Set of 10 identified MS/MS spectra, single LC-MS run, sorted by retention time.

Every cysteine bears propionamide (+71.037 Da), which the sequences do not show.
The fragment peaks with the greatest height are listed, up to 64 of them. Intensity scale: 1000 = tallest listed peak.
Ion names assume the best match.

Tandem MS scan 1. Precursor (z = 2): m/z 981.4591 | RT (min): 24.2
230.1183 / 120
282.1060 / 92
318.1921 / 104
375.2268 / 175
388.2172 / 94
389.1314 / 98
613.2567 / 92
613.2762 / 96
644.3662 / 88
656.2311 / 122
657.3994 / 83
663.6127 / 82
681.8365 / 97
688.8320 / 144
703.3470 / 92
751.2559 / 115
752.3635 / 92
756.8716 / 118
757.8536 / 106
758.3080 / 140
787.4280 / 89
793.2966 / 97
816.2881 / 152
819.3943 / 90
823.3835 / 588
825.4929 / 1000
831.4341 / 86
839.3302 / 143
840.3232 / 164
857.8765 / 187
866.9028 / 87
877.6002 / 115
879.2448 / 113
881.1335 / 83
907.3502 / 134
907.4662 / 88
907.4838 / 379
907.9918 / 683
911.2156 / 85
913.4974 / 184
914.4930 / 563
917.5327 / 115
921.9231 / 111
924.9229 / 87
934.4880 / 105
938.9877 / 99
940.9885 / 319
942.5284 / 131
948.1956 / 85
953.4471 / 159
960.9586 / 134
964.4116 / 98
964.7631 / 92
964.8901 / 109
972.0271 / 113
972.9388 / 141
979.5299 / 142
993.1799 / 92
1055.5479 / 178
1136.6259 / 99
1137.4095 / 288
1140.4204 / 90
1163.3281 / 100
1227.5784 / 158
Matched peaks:
y5: 657.3994
y7 +PA: 825.4929
y9 +DD: 1055.5479
y11 +GD: 1227.5784
y14^2 +PCF: 823.3835
y15^2 +S: 866.9028
b8: 907.3502
b10 +DD: 1137.4095
y16-H2O^2: 921.9231
prec-NH3^2: 972.9388
Rank 1: TQSPCFGDDDPAKKEPR (prob. 0.90)

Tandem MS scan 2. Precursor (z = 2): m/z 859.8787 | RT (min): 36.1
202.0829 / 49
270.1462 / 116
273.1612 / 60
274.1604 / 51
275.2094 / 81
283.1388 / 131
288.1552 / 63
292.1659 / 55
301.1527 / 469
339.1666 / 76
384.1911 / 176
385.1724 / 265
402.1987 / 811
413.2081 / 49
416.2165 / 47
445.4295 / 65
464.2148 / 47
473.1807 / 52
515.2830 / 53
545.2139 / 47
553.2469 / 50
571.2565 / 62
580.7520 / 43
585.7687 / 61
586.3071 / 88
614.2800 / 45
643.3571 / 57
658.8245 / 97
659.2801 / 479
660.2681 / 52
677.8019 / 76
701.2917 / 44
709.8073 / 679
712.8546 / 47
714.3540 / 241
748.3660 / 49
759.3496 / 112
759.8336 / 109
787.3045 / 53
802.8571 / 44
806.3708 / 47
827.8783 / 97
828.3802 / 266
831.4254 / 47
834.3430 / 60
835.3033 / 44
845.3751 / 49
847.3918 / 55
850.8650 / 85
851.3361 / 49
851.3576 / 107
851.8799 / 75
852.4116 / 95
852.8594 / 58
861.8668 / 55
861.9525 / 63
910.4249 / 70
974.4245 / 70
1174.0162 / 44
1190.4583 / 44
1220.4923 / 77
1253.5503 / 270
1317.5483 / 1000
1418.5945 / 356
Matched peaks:
y2 +KK: 275.2094
y5 +EM[Oxidation]Y: 714.3540
y7 +ME: 974.4245
y8^2 +M: 553.2469
y9 +D: 1220.4923
y10 +P: 1317.5483
y10^2: 659.2801
y11 +T: 1418.5945
y11^2: 709.8073
y12^2 +V: 759.3496
y13^2 +S: 802.8571
b2 +NS: 202.0829
b3 +V: 301.1527
b4 +T: 402.1987
b6 +PD: 614.2800
y10-CH4SO: 1253.5503
y11-CH4SO^2: 677.8019
y11-NH3^2: 701.2917
b3-H2O: 283.1388
b4-H2O: 384.1911
b4-NH3: 385.1724
prec-CH4SO^2: 827.8783
prec-H2O^2: 850.8650
prec-NH3^2: 851.3576
internal SVT-H2O: 270.1462
internal SVT: 288.1552
internal YK: 292.1659
Rank 1: NSVTPDMMEEM[Oxidation]YKK (prob. 0.95)

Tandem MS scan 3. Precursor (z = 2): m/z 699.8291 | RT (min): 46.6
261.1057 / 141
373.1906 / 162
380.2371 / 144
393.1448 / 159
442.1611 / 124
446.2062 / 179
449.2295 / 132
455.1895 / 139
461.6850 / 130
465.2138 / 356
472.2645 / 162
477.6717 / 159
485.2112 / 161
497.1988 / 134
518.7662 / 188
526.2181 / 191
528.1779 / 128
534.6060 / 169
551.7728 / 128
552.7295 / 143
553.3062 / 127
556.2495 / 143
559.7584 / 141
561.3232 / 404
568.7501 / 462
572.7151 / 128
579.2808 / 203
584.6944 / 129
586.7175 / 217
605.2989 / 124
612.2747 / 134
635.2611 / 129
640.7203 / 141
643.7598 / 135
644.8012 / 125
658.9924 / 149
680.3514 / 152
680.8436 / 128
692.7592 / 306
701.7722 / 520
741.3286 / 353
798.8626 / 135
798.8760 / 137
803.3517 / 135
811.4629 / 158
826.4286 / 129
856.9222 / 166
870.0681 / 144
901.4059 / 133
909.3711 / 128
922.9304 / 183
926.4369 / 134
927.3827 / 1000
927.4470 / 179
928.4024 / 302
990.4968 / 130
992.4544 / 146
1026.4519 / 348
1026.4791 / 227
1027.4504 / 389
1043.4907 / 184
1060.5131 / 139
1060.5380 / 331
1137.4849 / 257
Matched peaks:
y4: 465.2138
y5 +F: 612.2747
y6 +E: 741.3286
y8 +GE: 927.3827
y9 +V: 1026.4519
b3 +LMQ: 373.1906
b4 +V: 472.2645
y8-H2O: 909.3711
y8-H2O^2: 455.1895
y10-NH3: 1137.4849
y10-H2O^2: 568.7501
y9+i: 1027.4504
Rank 1: LMQVGEEFCGSK (prob. 0.90)

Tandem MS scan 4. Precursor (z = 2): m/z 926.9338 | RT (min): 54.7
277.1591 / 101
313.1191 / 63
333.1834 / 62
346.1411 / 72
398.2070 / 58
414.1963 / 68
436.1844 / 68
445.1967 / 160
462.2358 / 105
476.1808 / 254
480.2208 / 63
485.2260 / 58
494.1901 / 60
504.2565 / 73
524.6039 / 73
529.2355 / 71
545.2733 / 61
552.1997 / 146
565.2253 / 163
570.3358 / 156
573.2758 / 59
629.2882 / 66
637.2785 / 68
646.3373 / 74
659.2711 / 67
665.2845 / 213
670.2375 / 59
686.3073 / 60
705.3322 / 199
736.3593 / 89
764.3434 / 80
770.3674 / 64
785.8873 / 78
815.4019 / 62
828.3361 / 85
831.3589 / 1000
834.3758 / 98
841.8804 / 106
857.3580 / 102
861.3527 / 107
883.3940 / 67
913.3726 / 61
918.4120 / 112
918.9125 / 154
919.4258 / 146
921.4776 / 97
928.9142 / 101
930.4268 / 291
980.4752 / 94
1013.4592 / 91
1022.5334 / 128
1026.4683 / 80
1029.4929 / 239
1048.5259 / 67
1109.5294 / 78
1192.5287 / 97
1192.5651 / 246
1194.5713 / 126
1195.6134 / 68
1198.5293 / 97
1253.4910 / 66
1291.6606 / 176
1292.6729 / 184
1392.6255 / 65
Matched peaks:
y3 +WEK: 462.2358
y5 +DQ: 705.3322
y7 +FK: 980.4752
y9 +DV: 1194.5713
y13^2: 841.8804
b4: 414.1963
b6 +NM: 659.2711
y4-NH3: 573.2758
y6-H2O: 815.4019
prec-NH3^2: 918.4120
prec-NH3^2+i: 918.9125
Rank 1: VAQDNMDVFKDQWEK (prob. 0.90)

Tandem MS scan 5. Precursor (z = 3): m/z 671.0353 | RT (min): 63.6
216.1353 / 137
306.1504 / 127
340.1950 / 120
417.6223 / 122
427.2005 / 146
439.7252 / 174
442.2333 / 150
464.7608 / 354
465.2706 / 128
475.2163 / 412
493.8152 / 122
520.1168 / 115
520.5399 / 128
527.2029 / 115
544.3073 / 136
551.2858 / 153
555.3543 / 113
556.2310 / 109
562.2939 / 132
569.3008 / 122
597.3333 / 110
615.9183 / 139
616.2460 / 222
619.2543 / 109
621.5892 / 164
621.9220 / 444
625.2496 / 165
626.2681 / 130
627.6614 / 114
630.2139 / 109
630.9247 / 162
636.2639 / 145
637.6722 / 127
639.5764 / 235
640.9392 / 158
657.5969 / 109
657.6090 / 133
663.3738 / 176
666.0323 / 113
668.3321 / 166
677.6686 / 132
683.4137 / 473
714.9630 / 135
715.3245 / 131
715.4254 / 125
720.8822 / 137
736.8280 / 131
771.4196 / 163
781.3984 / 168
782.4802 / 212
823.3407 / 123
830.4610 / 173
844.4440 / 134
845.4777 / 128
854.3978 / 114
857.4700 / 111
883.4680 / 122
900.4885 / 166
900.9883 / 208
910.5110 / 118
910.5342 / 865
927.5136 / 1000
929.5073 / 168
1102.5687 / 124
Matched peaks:
y6: 715.4254
y7 +D: 830.4610
y8 +P: 927.5136
y9^2 +C: 551.2858
b5: 555.3543
b6 +Q: 683.4137
b7 +V: 782.4802
b9 +GA: 910.5342
internal EALQ: 442.2333
Rank 1: KIEALQVGACPDQDVLLK (prob. 0.90)

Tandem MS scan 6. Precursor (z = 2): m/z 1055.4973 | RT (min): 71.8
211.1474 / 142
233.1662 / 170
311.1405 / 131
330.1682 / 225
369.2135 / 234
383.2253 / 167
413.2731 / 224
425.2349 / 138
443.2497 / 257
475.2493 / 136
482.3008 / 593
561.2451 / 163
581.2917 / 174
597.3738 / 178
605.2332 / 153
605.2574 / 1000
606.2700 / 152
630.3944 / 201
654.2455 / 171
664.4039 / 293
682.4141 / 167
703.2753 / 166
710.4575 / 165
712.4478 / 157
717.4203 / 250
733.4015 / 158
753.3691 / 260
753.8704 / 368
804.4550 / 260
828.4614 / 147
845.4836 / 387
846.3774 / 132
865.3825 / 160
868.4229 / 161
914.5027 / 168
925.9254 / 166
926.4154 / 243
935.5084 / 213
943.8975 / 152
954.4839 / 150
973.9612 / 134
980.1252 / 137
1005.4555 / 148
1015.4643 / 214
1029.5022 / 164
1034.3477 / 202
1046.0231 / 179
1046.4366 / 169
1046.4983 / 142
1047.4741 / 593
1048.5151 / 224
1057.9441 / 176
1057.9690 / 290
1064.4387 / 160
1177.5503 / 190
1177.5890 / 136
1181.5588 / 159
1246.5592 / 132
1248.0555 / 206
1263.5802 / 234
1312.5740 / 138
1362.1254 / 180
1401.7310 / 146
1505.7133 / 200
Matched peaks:
y6: 630.3944
y7 +S: 717.4203
y8 +S: 804.4550
y9 +M: 935.5084
y14: 1505.7133
y14^2: 753.3691
b5: 605.2574
b9: 1046.4366
y11-H2O^2: 581.2917
a2: 233.1662
prec-H2O^2: 1046.4983
y14^2+i: 753.8704
Rank 1: IFDNDPTQDEMSSSLLAAR (prob. 0.90)
Likely co-fragmented peptide: LPTAVSLYSPTDEQSIMQK, charge 2, m/z 1054.53; its peaks: b4 383.2253, b5 482.3008, b7 682.4141, y11 1263.5802

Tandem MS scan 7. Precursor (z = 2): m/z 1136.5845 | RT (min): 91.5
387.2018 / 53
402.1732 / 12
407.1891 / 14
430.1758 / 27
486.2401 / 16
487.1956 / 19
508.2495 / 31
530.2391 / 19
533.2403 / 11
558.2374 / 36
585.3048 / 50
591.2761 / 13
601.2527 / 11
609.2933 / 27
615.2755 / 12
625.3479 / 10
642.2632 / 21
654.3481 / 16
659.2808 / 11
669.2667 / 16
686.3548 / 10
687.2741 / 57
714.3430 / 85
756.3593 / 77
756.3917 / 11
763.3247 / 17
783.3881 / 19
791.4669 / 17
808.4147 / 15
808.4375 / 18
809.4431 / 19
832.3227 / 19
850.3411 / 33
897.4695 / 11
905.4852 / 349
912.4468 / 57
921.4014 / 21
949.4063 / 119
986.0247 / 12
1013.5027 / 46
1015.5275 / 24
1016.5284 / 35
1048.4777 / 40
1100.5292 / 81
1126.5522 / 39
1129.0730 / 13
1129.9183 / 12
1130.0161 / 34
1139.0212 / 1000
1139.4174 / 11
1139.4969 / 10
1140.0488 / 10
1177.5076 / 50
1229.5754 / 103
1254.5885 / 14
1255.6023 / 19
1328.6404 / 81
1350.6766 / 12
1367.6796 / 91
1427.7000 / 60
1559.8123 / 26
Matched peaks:
y3 +PRD: 387.2018
y7: 808.4375
y8 +P: 905.4852
y18^2: 1015.5275
b4: 486.2401
b5 +V: 585.3048
b6 +E: 714.3430
b10: 1126.5522
b11 +Q: 1254.5885
b12 +I: 1367.6796
b12-NH3: 1350.6766
a6: 686.3548
internal PSDLQI: 654.3481
y7+i: 809.4431
b11+i: 1255.6023
Rank 1: EIWGVEPSDLQIPPPNIPRD (prob. 0.90)

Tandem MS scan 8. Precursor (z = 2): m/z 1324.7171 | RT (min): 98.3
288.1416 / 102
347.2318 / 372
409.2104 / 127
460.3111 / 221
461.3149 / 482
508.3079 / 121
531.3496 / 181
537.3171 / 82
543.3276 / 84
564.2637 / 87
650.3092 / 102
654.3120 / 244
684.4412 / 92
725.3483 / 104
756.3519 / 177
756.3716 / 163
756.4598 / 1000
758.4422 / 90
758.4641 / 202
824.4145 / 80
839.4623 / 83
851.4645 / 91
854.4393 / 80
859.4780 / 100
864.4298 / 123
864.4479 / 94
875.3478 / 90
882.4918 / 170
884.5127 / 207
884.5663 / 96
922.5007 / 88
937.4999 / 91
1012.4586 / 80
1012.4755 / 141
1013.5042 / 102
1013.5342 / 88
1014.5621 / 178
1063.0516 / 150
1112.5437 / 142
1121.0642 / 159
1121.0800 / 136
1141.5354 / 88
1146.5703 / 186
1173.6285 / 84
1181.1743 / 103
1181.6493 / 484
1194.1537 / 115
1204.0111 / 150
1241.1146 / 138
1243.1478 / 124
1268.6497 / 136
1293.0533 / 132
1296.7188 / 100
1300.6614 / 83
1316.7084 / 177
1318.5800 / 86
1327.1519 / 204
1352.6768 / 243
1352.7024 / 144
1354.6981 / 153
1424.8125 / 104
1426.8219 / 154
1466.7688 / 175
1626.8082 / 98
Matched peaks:
y3 +SIK: 347.2318
y4 +L: 460.3111
y5 +A: 531.3496
y7 +PQ: 756.4598
y9 +GA: 884.5127
y14: 1424.8125
y23^2: 1181.1743
b2 +CL: 288.1416
b6: 756.3519
b9 +GQA: 1012.4755
b12 +VLQ: 1352.6768
internal PLEEGQ: 654.3120
Rank 1: CLPLEEGQAVLQLGIEGAPQALSIK (prob. 0.90)

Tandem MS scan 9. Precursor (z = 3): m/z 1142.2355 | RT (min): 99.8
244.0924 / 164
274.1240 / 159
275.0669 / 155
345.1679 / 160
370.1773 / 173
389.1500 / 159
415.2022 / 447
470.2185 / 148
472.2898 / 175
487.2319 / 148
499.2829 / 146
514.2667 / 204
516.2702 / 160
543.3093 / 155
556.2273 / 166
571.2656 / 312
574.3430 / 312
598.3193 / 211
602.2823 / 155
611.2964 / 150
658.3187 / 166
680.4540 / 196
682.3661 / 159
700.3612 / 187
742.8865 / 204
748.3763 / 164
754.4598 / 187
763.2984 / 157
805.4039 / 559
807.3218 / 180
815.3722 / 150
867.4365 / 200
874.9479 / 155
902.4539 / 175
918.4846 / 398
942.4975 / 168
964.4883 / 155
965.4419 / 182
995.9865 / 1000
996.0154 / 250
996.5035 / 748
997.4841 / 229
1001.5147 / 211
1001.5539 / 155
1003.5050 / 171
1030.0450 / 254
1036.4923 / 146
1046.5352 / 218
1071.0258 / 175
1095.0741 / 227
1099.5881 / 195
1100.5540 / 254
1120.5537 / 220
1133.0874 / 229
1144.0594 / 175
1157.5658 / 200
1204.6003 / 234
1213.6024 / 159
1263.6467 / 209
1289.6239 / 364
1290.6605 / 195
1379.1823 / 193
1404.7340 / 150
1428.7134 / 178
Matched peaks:
y4: 574.3430
y5 +C: 748.3763
y6 +G: 805.4039
y7 +L: 918.4846
y8 +Q: 1046.5352
y10 +DQ: 1289.6239
y17^2: 995.9865
b3 +IWD: 415.2022
b4 +V: 514.2667
b6 +SV: 700.3612
b10: 1099.5881
y9-NH3: 1157.5658
y12-NH3^2: 742.8865
y21-NH3^2: 1204.6003
b6-H2O: 682.3661
internal PM[Oxidation]GS: 389.1500
Rank 1: IWDVSVNSVVSTFPM[Oxidation]GSTVLDQQLGCLWQK (prob. 0.90)

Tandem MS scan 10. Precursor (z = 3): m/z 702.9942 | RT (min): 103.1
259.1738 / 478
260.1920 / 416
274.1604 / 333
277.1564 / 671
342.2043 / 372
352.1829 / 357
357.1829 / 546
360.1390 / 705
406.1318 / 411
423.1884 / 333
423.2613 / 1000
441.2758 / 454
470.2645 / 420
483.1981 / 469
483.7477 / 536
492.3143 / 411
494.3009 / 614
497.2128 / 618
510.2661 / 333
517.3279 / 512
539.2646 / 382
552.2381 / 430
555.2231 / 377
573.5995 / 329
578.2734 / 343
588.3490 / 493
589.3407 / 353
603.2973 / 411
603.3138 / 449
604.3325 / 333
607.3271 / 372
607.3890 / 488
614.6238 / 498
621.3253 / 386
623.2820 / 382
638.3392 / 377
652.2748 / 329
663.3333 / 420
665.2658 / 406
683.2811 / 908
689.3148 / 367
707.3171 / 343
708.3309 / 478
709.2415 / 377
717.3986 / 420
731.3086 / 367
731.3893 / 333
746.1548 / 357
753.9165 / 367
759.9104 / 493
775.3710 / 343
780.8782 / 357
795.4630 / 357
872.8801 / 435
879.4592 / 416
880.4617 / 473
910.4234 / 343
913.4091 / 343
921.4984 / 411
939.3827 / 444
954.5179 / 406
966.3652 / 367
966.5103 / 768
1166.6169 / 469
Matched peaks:
y3 +EM[Oxidation]K: 423.1884
y4 +E: 552.2381
y5 +M: 683.2811
b5: 603.3138
b7 +LY: 879.4592
y5-H2O: 665.2658
y7-H2O: 966.3652
Rank 1: VFQDLLYLMDWMEEM[Oxidation]K (prob. 0.90)

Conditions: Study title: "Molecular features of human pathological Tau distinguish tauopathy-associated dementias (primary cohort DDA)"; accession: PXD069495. Biological source: Homo sapiens. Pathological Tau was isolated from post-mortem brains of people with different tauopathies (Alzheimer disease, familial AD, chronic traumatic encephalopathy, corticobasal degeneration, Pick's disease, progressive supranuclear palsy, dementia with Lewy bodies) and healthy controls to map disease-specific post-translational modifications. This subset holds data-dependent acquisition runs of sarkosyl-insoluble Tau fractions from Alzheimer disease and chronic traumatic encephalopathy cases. Cortex homogenised, sarkosyl-insoluble fraction isolated by ultracentrifugation, FASP trypsin digestion with acrylamide alkylation, C18 desalting; nanoElute C18 90 min gradient on timsTOF Pro in DDA-PASEF mode. Sample conditions: material: cerebral cortex; clinical group: Alzheimer disease; extract: sarkosyl-insoluble fraction. The protease here was trypsin. Instrument: timsTOF Pro.